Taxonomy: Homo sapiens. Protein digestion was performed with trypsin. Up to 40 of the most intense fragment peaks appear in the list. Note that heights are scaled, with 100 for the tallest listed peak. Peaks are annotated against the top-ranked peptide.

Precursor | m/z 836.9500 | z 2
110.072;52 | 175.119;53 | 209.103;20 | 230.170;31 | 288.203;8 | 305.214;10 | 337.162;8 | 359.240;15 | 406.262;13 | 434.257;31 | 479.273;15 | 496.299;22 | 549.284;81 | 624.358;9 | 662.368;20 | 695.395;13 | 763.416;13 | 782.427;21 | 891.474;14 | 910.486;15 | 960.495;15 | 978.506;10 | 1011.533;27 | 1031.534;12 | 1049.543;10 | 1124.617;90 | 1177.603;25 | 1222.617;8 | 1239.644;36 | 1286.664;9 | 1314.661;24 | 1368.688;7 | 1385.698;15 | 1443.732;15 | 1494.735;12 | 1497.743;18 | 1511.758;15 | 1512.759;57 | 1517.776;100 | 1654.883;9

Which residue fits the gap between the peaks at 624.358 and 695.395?
The two peaks differ by 71.037; this matches alanine (A), residue mass 71.037.

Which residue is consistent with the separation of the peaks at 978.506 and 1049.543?
The residue mass of alanine (A) is 71.037, which matches the gap of 71.037.

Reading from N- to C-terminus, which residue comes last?
R, that is, arginine.

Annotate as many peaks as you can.
  110.072 Imm-H
  175.119 y1
  209.103 internal HA
  288.203 y2
  305.214 intact tag
  337.162 internal AQH
  359.240 y3
  406.262 a1
  434.257 b1
  479.273 y4-NH3
  496.299 y4
  549.284 b2
  624.358 y5
  662.368 b3
  695.395 y6
  763.416 b4
  782.427 y7
  891.474 b5
  910.486 y8
  960.495 b6-H2O
  978.506 b6
  1011.533 y9
  1031.534 b7-H2O
  1049.543 b7
  1124.617 y10
  1177.603 b8
  1222.617 y11-NH3
  1239.644 y11
  1286.664 a9
  1314.661 b9
  1385.698 b10

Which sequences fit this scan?
[TMTpro]-EDITQSAQHALR, near certain, 99%

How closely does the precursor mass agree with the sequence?
Against the calculated m/z of 836.9505, the error is -0.6 ppm.

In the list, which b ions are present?
b1, b2, b3, b4, b5, b6, b7, b8, b9 and b10.

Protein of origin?
Interleukin enhancer-binding factor 3 (ILF3, Q12906), residues 312 to 323.